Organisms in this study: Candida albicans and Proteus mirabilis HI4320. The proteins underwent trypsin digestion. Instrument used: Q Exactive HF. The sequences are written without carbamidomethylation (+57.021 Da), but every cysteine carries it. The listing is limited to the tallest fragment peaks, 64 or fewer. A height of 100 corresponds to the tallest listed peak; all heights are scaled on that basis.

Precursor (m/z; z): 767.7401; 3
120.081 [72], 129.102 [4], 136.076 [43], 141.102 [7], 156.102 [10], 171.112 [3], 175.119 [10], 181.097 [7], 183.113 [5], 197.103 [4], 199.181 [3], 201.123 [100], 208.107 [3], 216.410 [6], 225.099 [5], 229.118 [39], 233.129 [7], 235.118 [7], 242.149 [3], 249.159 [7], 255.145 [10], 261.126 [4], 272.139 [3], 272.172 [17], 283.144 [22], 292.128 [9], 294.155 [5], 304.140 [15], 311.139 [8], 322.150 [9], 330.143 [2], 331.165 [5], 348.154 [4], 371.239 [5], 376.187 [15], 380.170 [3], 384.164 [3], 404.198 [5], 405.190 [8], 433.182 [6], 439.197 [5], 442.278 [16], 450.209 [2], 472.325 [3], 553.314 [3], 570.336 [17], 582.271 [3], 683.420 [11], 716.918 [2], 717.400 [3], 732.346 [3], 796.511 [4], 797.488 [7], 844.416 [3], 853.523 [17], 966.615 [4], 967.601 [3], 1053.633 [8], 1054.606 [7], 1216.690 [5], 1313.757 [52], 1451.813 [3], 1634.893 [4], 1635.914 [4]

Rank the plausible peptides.
1) DIFYQPSHPYSIGLLQAVPR (99%)

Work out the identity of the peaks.
201.123,a2
120.081,immonium F
1313.757,y12
136.076,immonium Y
229.118,b2
283.144,internal FY-CO
272.172,y2
853.523,y8
570.336,y5
442.278,y4
304.140,internal PSH-H2O
376.187,b3
683.420,y6
175.119,y1
255.145,y2-NH3
292.128,internal YQ
322.150,internal PSH
311.139,internal FY
1053.633,y10
235.118,internal HP
233.129,internal PY-CO
439.197,internal FYQ
225.099,internal SH
371.239,y3
197.103,internal SH-CO
1634.893,y15
348.154,internal PYS
966.615,y9
796.511,y7
261.126,internal PY
242.149,internal LQ
171.112,internal IG
553.314,y5-NH3
717.400,y13-NH3++
582.271,internal PSHPY
330.143,internal PYS-H2O
450.209,internal QPSH